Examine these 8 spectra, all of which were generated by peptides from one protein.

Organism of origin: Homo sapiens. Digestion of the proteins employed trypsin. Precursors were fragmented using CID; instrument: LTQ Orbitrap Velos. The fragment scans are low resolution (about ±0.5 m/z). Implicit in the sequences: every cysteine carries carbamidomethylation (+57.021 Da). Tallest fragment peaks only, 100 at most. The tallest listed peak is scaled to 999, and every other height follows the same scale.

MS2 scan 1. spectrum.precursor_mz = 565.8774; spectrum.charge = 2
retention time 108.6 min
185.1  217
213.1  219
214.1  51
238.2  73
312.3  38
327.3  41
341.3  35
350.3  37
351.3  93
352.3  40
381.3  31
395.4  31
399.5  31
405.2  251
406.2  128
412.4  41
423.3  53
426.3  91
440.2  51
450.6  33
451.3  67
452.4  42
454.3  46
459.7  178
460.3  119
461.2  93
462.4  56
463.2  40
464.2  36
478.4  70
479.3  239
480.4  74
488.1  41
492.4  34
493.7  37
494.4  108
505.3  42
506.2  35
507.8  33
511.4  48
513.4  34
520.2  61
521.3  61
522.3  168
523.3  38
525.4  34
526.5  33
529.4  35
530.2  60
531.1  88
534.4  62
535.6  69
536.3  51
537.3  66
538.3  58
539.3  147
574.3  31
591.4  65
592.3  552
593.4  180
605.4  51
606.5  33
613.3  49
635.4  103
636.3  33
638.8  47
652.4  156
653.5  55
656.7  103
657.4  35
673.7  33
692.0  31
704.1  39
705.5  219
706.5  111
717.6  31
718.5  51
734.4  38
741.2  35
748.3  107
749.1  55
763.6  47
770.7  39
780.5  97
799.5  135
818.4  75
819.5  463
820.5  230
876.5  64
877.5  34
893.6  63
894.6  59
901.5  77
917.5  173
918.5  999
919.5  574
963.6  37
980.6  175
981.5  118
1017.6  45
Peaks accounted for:
238.2: y2
351.3: y3
479.3: y4
592.3: y5
705.5: y6
819.5: y7
918.5: y8
459.7: y8^2
1017.6: y9
213.1: b2
426.3: b4
539.3: b5
652.4: b6
780.5: b7
893.6: b8
980.6: b9
574.3: y5-18
901.5: y8-17
522.3: b5-17
635.4: b6-17
876.5: b8-17
963.6: b9-17
185.1: a2
480.4: y4 13C
523.3: b5-17 13C
593.4: y5 13C
636.3: b6-17 13C
653.5: b6 13C
706.5: y6 13C
820.5: y7 13C
877.5: b8-17 13C
919.5: y8 13C
981.5: b9 13C
Assignment: LVVNLLQLSK[+4.0251] (near certain, 99%)

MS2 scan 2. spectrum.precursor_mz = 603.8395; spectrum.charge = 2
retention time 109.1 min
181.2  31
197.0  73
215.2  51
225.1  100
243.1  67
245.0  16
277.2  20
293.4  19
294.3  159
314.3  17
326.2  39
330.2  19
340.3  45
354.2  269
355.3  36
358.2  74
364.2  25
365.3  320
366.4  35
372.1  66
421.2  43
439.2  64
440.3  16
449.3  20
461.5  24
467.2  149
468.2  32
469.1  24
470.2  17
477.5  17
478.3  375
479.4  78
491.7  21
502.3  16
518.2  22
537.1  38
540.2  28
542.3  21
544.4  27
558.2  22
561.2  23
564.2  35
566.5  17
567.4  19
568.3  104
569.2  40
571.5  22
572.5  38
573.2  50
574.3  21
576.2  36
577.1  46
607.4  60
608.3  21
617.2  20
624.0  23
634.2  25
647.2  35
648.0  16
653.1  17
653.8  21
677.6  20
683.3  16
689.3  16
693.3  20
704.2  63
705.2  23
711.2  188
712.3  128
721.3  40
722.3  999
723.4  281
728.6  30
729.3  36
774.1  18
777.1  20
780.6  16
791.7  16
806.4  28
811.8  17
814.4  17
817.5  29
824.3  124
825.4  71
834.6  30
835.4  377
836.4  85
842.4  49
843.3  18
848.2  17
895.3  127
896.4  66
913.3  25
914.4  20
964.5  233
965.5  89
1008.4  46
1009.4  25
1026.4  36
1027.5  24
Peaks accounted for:
181.2: y1
294.3: y2
365.3: y3
478.3: y4
607.4: y5
722.3: y6
835.4: y7
964.5: y8
243.1: b2
372.1: b3
729.3: b6
842.4: b7
1026.4: b9
277.2: y2-17
817.5: y7-18
225.1: b2-18
354.2: b3-18
467.2: b4-18
711.2: b6-18
824.3: b7-18
895.3: b8-18
1008.4: b9-18
215.2: a2
355.3: b3-18 13C
366.4: y3 13C
479.4: y4 13C
608.3: y5 13C
723.4: y6 13C
825.4: b7-18 13C
836.4: y7 13C
843.3: b7 13C
896.4: b8-18 13C
965.5: y8 13C
1009.4: b9-18 13C
1027.5: b9 13C
Assignment: ELELDELALR[+6.0201] (near certain, 99%)

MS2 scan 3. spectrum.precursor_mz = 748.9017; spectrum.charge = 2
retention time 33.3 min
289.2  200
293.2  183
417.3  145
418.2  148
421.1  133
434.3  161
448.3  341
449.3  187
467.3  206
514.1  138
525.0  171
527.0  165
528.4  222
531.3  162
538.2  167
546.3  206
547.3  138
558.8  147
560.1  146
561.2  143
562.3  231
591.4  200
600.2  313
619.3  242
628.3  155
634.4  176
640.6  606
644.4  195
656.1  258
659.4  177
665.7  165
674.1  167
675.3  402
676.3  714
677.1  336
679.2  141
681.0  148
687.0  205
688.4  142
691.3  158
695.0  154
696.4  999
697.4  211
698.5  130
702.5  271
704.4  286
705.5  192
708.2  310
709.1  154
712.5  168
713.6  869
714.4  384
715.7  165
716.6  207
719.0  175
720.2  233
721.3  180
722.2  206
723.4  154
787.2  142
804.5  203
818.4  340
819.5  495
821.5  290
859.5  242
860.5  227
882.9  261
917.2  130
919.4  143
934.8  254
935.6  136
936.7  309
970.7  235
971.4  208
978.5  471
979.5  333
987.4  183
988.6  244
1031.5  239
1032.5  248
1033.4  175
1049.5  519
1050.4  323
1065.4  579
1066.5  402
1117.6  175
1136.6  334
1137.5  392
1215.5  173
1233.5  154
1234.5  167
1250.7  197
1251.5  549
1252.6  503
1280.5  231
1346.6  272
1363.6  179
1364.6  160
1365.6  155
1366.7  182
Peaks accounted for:
448.3: y4
562.3: y5
676.3: y6
818.4: y8
978.5: y9
1065.4: y10
1136.6: y11
1251.5: y12
1364.6: y13
679.2: b6
821.5: b8
1049.5: b10
1233.5: b12
1346.6: b13
1234.5: y12-17
1031.5: b10-18
1032.5: b10-17
1215.5: b12-18
677.1: y6 13C
979.5: y9 13C
1033.4: b10-17 13C
1050.4: b10 13C
1066.5: y10 13C
1252.6: y12 13C
1365.6: y13 13C
Assignment: K[+4.0251]LDASCAANNPSLK[+4.0251] (near certain, 99%)

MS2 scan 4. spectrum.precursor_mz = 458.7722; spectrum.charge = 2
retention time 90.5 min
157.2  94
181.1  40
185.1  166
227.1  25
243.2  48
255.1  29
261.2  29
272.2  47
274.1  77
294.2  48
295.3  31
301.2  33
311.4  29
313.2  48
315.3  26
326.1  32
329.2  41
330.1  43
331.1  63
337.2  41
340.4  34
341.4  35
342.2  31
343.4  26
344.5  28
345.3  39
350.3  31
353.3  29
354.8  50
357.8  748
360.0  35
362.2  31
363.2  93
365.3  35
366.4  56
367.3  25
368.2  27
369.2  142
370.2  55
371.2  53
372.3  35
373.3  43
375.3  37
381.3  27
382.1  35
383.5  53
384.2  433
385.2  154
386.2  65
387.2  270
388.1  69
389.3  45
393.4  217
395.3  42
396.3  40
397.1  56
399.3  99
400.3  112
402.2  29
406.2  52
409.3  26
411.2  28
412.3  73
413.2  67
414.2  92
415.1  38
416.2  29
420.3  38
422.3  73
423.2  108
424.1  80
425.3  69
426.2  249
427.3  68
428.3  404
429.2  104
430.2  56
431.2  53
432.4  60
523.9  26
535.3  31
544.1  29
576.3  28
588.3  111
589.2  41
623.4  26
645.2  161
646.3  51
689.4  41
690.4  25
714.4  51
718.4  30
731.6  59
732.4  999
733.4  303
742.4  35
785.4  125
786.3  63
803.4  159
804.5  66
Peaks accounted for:
181.1: y1
294.2: y2
588.3: y4
645.2: y5
732.4: y6
803.4: y7
185.1: b2
272.2: b3
423.2: y3-18
357.8: y6-18^2
785.4: y7-18
393.4: y7-18^2
718.4: b7-18
157.2: a2
589.2: y4 13C
646.3: y5 13C
733.4: y6 13C
804.5: y7 13C
Assignment: IASGFFLR[+6.0201] (near certain, 99%)

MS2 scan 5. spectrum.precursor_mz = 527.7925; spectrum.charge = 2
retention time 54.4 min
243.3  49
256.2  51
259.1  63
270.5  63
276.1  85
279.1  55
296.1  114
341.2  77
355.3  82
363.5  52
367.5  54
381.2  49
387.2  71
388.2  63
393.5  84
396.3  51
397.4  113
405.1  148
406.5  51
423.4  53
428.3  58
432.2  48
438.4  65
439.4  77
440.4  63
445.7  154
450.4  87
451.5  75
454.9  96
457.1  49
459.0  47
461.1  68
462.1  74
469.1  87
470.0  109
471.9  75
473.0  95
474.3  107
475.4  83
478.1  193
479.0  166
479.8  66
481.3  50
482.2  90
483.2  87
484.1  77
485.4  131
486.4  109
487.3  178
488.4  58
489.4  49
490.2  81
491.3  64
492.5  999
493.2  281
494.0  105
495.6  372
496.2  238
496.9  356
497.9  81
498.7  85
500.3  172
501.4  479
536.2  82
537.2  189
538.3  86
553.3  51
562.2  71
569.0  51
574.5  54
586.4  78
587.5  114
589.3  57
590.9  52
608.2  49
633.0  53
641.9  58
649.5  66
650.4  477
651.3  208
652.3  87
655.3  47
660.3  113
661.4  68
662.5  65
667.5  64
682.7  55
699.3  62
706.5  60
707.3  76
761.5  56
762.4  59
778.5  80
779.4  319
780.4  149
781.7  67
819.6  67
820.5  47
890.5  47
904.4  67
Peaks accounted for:
450.4: y4
537.2: y5
650.4: y6
779.4: y7
276.1: b2
405.1: b3
904.4: b8
762.4: y7-17
259.1: b2-17
387.2: b3-18
538.3: y5 13C
651.3: y6 13C
780.4: y7 13C
Assignment: M[+15.9949]QEISSLVK[+4.0251] (near certain, 99%)

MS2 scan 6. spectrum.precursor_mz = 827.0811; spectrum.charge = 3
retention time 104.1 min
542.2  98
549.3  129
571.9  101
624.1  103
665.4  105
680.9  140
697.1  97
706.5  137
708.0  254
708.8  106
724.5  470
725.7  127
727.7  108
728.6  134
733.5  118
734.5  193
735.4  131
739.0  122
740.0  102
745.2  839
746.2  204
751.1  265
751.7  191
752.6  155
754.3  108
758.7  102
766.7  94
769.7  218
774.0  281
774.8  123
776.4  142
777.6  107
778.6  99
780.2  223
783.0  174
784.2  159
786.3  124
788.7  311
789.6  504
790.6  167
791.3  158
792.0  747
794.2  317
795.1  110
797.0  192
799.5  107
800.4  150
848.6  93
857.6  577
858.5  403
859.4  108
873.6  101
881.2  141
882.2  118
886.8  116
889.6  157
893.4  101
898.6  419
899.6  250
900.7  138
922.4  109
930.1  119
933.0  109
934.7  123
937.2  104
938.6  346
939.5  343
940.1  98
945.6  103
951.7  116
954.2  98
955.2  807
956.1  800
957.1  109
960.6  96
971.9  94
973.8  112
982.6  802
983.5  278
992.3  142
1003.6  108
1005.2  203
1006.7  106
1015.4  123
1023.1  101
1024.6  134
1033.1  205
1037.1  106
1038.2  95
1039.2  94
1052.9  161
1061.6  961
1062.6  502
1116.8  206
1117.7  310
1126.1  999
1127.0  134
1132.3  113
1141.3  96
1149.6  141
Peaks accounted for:
786.3: y6
680.9: y11^2
724.5: y12^2
857.6: y14^2
982.6: y16^2
1033.1: y17^2
1061.6: y18^2
1126.1: y19^2
955.2: b17^2
Assignment: EVEGTSYHESLYNALQSLR[+6.0201]DR[+6.0201] (near certain, 99%)

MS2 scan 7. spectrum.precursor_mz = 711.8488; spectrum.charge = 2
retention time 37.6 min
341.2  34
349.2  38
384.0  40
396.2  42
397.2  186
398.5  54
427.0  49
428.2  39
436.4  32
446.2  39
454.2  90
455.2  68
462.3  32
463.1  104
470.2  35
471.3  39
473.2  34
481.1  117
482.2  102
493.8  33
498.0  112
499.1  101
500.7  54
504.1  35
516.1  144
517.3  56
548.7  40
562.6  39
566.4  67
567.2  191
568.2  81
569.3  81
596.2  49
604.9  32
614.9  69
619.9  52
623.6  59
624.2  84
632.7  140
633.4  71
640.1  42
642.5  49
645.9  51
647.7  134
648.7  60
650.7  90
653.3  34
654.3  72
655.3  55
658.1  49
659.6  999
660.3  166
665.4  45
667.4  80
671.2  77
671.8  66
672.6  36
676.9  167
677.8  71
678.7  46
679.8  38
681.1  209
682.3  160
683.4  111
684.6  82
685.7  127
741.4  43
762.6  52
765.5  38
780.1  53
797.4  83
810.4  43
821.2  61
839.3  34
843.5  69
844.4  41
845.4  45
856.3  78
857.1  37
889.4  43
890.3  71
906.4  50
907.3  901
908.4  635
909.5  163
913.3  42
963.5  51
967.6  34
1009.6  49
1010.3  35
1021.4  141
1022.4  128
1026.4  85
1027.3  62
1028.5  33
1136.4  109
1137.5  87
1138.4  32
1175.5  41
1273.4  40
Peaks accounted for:
397.2: y3
567.2: y5
682.3: y6
810.4: y7
907.3: y8
454.2: y8^2
1021.4: y9
1136.4: y10
632.7: y11^2
516.1: b5
741.4: b7
856.3: b8
913.3: b9
1026.4: b10
889.4: y8-18
890.3: y8-17
667.4: y12-18^2
384.0: b4-18
839.3: b8-17
568.2: y5 13C
857.1: b8 13C
908.4: y8 13C
1027.3: b10 13C
1137.5: y10 13C
Assignment: ASQDNPQDGIM[+15.9949]VK[+4.0251] (near certain, 99%)

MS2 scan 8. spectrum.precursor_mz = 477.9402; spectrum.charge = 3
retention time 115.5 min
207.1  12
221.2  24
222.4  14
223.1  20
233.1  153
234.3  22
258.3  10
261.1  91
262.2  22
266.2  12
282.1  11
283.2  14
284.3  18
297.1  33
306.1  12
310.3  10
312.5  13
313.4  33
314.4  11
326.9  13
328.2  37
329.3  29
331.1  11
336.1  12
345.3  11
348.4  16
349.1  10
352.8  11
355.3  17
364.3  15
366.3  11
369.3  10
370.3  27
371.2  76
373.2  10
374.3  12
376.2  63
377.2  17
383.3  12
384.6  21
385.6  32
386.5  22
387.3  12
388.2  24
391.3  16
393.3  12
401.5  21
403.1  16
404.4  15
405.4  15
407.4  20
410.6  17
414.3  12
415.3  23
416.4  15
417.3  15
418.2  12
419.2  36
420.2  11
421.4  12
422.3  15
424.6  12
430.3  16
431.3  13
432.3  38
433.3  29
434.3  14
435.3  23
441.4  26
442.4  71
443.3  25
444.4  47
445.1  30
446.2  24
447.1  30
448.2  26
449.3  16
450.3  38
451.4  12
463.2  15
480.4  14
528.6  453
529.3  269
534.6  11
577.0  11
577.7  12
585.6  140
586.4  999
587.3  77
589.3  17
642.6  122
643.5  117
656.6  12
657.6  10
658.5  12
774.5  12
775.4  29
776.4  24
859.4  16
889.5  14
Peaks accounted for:
313.4: y2
442.4: y3
775.4: y5
388.2: y5^2
528.6: y8^2
586.4: y9^2
642.6: y10^2
261.1: b2
376.2: b3
233.1: a2
377.2: b3 13C
443.3: y3 13C
Assignment: FLDPAIWFEK[+4.0251]R[+6.0201] (near certain, 99%)

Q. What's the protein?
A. Serine-protein kinase ATM (ATM, Q13315).